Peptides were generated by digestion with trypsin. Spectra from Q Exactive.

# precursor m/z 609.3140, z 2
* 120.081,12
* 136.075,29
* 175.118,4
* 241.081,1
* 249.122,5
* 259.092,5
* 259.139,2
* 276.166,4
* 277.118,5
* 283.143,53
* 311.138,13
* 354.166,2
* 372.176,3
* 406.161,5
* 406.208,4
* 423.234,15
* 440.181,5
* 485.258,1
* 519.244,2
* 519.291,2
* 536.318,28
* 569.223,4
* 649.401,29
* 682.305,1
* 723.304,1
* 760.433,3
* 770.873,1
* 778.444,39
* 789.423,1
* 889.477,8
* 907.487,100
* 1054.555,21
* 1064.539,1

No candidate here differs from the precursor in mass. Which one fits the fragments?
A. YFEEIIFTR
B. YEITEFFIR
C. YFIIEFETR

A fits best.

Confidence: 0.99
Peaks accounted for:
ion	m/z
imm F	120.081
imm Y	136.075
y1+	175.118
internal-EE-H2O	241.081
internal-FT	249.122
internal-EE	259.092
y2-NH3+	259.139
y2+	276.166
internal-FE	277.118
a2+	283.143
b2+	311.138
internal-EEI-H2O	354.166
internal-EEI	372.176
internal-FEE	406.161
y3-NH3+	406.208
y3+	423.234
b3+	440.181
internal-EEII	485.258
internal-FEEI	519.244
y4-NH3+	519.291
y4+	536.318
b4+	569.223
y5+	649.401
b5+	682.305
y6-H2O+	760.433
y6+	778.444
y7-H2O+	889.477
y7+	907.487
y8+	1054.555